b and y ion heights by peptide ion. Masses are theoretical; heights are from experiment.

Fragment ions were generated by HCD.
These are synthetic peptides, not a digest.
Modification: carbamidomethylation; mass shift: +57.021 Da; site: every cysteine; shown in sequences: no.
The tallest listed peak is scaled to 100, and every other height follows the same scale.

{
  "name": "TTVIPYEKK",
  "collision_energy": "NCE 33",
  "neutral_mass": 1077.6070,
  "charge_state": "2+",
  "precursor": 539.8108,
  "peakList": [[147.113, 9, "y(1)"], [203.103, 26, "b(2)"], [275.208, 14, "y(2)"], [284.160, 55, "y(4) 2+"], [302.171, 13, "b(3)"], [332.687, 6, "y(5) 2+"], [404.250, 9, "y(3)"], [567.314, 6, "y(4)"], [664.366, 100, "y(5)"], [777.451, 31, "y(6)"], [876.519, 22, "y(7)"]]
}

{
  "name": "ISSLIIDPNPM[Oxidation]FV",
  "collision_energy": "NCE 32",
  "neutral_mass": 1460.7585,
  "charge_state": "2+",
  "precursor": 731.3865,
  "peakList": [[201.123, 16, "b(2)"], [265.155, 23, "y(2)"], [288.155, 24, "b(3)"], [401.239, 59, "b(4)"], [412.190, 6, "y(3)"], [509.243, 100, "y(4)"], [514.324, 40, "b(5)"], [623.286, 6, "y(5)"], [627.408, 7, "b(6)"], [720.339, 18, "y(6)"], [742.435, 6, "b(7)"], [835.365, 20, "y(7)"], [953.530, 14, "b(9)"], [1197.618, 3, "b(11)"]]
}

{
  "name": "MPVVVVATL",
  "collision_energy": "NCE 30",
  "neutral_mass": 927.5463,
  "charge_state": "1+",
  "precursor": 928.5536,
  "peakList": [[229.101, 6, "b(2)"], [233.150, 4, "y(2)"], [304.187, 4, "y(3)"], [328.169, 62, "b(3)"], [427.237, 96, "b(4)"], [526.306, 100, "b(5)"], [625.374, 34, "b(6)"], [696.411, 12, "b(7)"], [797.459, 4, "b(8)"]]
}

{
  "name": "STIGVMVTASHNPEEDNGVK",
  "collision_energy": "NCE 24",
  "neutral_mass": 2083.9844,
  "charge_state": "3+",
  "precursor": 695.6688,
  "peakList": [[147.113, 2, "y(1)"], [189.087, 17, "b(2)"], [302.171, 2, "b(3)"], [359.193, 12, "b(4)"], [417.246, 4, "y(4)"], [444.209, 3, "y(8) 2+"], [458.261, 6, "b(5)"], [532.273, 1, "y(5)"], [569.760, 2, "y(10) 2+"], [589.301, 2, "b(6)"], [613.276, 4, "y(11) 2+"], [648.794, 8, "y(12) 2+"], [661.315, 2, "y(6)"], [699.318, 25, "y(13) 2+"], [748.852, 29, "y(14) 2+"], [814.373, 80, "y(15) 2+"], [863.907, 20, "y(16) 2+"], [887.411, 10, "y(8)"], [892.418, 100, "y(17) 2+"], [948.960, 37, "y(18) 2+"], [1001.453, 4, "y(9)"], [1138.512, 2, "y(10)"], [1225.544, 2, "y(11)"], [1397.629, 1, "y(13)"]]
}

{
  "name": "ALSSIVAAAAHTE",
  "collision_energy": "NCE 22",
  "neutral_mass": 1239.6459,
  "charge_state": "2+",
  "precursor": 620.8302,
  "peakList": [[148.060, 2, "y(1)"], [185.128, 35, "b(2)"], [249.108, 11, "y(2)"], [272.160, 16, "b(3)"], [359.193, 17, "b(4)"], [386.167, 16, "y(3)"], [441.738, 2, "y(9) 2+"], [457.204, 20, "y(4)"], [472.277, 34, "b(5)"], [528.241, 34, "y(5)"], [528.770, 8, "y(11) 2+"], [547.304, 1, "b(12) 2+"], [571.345, 19, "b(6)"], [585.312, 2, "y(12) 2+"], [599.278, 42, "y(6)"], [642.382, 10, "b(7)"], [670.315, 65, "y(7)"], [713.419, 7, "b(8)"], [769.384, 100, "y(8)"], [784.456, 4, "b(9)"], [855.493, 2, "b(10)"], [882.468, 11, "y(9)"], [969.500, 10, "y(10)"], [992.552, 4, "b(11)"], [1056.532, 26, "y(11)"]]
}

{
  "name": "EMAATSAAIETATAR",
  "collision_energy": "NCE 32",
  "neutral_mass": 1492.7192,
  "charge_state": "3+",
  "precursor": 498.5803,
  "peakList": [[175.119, 36, "y(1)"], [246.156, 14, "y(2)"], [261.090, 18, "b(2)"], [332.127, 7, "b(3)"], [347.204, 36, "y(3)"], [381.211, 4, "y(7) 2+"], [403.165, 2, "b(4)"], [418.241, 38, "y(4)"], [519.289, 88, "y(5)"], [591.244, 4, "b(6)"], [648.331, 100, "y(6)"], [662.281, 11, "b(7)"], [733.319, 5, "b(8)"], [761.415, 27, "y(7)"], [832.452, 12, "y(8)"], [903.489, 5, "y(9)"], [990.521, 5, "y(10)"]]
}

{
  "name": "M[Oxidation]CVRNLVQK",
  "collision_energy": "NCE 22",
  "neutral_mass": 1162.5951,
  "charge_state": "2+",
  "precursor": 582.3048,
  "peakList": [[147.113, 40, "y(1)"], [275.171, 50, "y(2)"], [308.073, 4, "b(2)"], [374.240, 11, "y(3)"], [395.689, 17, "b(6) 2+"], [407.142, 5, "b(3)"], [445.223, 19, "b(7) 2+"], [509.252, 49, "b(8) 2+"], [601.367, 5, "y(5)"], [677.286, 5, "b(5)"], [757.468, 8, "y(6)"], [790.370, 20, "b(6)"], [889.438, 100, "b(7)"], [1017.497, 53, "b(8)"]]
}

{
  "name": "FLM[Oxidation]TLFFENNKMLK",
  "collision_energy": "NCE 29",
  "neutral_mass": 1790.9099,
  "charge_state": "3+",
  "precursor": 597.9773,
  "peakList": [[147.113, 27, "y(1)"], [260.197, 9, "y(2)"], [261.160, 67, "b(2)"], [391.237, 4, "y(3)"], [408.195, 3, "b(3)"], [509.243, 3, "b(4)"], [512.268, 11, "y(8) 2+"], [585.802, 25, "y(9) 2+"], [622.327, 5, "b(5)"], [642.344, 14, "y(10) 2+"], [692.868, 26, "y(11) 2+"], [747.418, 16, "y(6)"], [766.386, 100, "y(12) 2+"], [822.928, 26, "y(13) 2+"], [876.461, 17, "y(7)"], [1023.529, 23, "y(8)"], [1170.598, 21, "y(9)"]]
}

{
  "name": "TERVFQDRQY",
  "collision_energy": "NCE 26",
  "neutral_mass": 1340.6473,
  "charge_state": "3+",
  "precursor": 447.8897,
  "peakList": [[182.081, 31, "y(1)"], [231.098, 9, "b(2)"], [243.637, 10, "b(4) 2+"], [317.171, 9, "b(5) 2+"], [381.201, 4, "b(6) 2+"], [387.199, 9, "b(3)"], [466.241, 21, "y(3)"], [486.267, 23, "b(4)"], [516.765, 18, "b(8) 2+"], [556.286, 70, "y(8) 2+"], [580.794, 54, "b(9) 2+"], [581.268, 100, "y(4)"], [620.807, 86, "y(9) 2+"], [633.336, 37, "b(5)"], [709.326, 44, "y(5)"], [856.395, 8, "y(6)"]]
}

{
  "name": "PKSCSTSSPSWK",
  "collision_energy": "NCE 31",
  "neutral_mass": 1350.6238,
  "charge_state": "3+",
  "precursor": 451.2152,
  "peakList": [[147.113, 17, "y(1)"], [157.097, 5, "b(3) 2+"], [226.155, 11, "b(2)"], [259.142, 37, "y(4) 2+"], [280.628, 2, "b(5) 2+"], [302.658, 8, "y(5) 2+"], [313.187, 4, "b(3)"], [331.152, 3, "b(6) 2+"], [333.192, 26, "y(2)"], [420.224, 23, "y(3)"], [473.218, 3, "b(4)"], [517.277, 100, "y(4)"], [560.250, 6, "b(5)"], [603.266, 2, "b(11) 2+"], [604.309, 36, "y(5)"], [627.793, 4, "y(11) 2+"], [661.297, 7, "b(6)"], [691.341, 55, "y(6)"], [748.329, 5, "b(7)"], [792.389, 9, "y(7)"], [835.361, 4, "b(8)"], [879.421, 3, "y(8)"], [1019.446, 1, "b(10)"]]
}

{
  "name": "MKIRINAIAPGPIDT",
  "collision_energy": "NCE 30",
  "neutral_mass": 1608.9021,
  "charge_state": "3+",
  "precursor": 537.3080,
  "peakList": [[120.066, 38, "y(1)"], [235.092, 42, "y(2)"], [260.143, 2, "b(2)"], [414.250, 8, "b(7) 2+"], [445.229, 3, "y(4)"], [470.792, 13, "b(8) 2+"], [506.310, 35, "b(9) 2+"], [529.328, 1, "b(4)"], [554.837, 5, "b(10) 2+"], [583.347, 100, "b(11) 2+"], [599.304, 3, "y(6)"], [631.874, 12, "b(12) 2+"], [642.412, 1, "b(5)"], [670.341, 1, "y(7)"], [688.416, 7, "b(13) 2+"], [745.929, 2, "b(14) 2+"], [756.455, 1, "b(6)"], [827.492, 6, "b(7)"], [940.576, 14, "b(8)"], [1011.613, 41, "b(9)"], [1165.687, 7, "b(11)"]]
}

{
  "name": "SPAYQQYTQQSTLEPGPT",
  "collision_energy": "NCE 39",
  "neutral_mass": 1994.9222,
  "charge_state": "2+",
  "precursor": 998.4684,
  "peakList": [[185.092, 6, "b(2)"], [217.118, 100, "y(2)"], [256.129, 39, "b(3)"], [274.140, 37, "y(3)"], [371.193, 50, "y(4)"], [419.193, 7, "b(4)"], [500.235, 1, "y(5)"], [547.251, 7, "b(5)"], [675.310, 5, "b(6)"], [838.373, 4, "b(7)"], [939.421, 1, "b(8)"], [1067.479, 1, "b(9)"]]
}